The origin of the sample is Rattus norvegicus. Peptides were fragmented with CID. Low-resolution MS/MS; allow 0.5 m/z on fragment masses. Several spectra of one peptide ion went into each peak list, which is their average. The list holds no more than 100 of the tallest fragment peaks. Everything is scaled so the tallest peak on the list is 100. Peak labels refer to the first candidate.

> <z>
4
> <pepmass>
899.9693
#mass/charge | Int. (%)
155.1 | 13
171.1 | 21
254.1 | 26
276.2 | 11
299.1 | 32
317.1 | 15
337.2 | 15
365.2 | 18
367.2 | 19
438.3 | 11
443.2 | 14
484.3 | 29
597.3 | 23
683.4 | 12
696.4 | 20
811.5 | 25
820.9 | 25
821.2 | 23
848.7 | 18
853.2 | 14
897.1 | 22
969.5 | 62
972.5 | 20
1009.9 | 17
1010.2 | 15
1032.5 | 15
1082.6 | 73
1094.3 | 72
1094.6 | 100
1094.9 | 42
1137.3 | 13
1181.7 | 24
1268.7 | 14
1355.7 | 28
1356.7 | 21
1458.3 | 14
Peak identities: b2-H2O = 171.1, y2 = 276.2, b3-H2O or y5(2+) = 299.1, b3 = 317.1, a5 = 443.2, y4 = 484.3, y5 = 597.3, b7 = 683.4, y6 = 696.4, y7 = 811.5, y9 or b10 = 969.5, y27(3+) = 972.5, y28(3+) = 1009.9, y10 = 1082.6, y20(2+) = 1094.6, y32(3+) = 1137.3, y11 or b12 = 1181.7, y12 = 1268.7, y13 = 1355.7, y13 iso1 = 1356.7
Hits:
* STQPGVIASQVLDLRDDEFAVSSVLASDVIHATR	strong
Modifications: none; Formula: C155H254N44O54; Theoretical neutral mass: 3595.8482 Da; Organism: Rattus norvegicus; Residues the ladder does not order: S1-T2, P4-V6, A8-L14, R15-V21, S23-V24, L25-S27, H31-A32, T33-R34